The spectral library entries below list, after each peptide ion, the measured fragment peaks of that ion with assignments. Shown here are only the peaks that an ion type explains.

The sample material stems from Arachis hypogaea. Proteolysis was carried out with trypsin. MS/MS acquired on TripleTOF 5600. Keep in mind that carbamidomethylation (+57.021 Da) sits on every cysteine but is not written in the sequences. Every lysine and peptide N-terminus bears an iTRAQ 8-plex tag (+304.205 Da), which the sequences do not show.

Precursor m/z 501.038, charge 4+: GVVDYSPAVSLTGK
136.078 600 imm(Y)
268.163 252 PAV internal
305.211 191 cleaved tag
362.230 940 b1
433.300 313 a2
451.311 999 y1
461.304 809 b2
508.337 722 y2
560.366 244 b3
609.380 417 y3
675.392 590 b4
809.499 174 y5
838.450 190 b5
907.480 290 b6-H2O
1093.579 128 b8
Assignment confidence: firm, 99%

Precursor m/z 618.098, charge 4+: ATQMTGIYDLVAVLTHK
104.053 123 imm(M)
110.072 141 imm(H)
136.077 458 imm(Y)
171.113 194 GI internal
213.160 128 LV internal
229.118 198 DL internal
233.094 127 MT internal
279.095 305 YD internal
305.209 419 cleaved tag
328.185 193 DLV internal
376.249 618 b1
392.182 273 IYD internal
451.319 998 y1
459.280 411 b2-H2O
477.299 291 b2
587.345 159 b3-H2O
588.383 132 y2
605.353 999 b3
689.421 440 y3
736.406 264 b4
802.498 348 y4
876.459 171 b6-H2O
894.463 438 b6
901.583 154 y5
972.612 365 y6
1007.541 97 b7
1071.673 166 y7
1267.622 105 b9-H2O
1299.780 132 y9
1462.844 254 y10
Assignment confidence: firm, 99%

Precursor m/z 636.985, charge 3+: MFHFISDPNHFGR
110.072 717 imm(H)
158.092 108 y1-NH3
175.119 207 y1
379.209 73 y3
434.226 137 b4 2+
436.253 420 b1
516.261 77 y4
555.325 151 a2
583.312 573 b2
692.376 115 a3
720.381 447 b3
727.358 999 y6
867.445 102 b4
929.422 144 y8
1042.503 122 y9
1182.589 79 b7
Assignment confidence: firm, 99%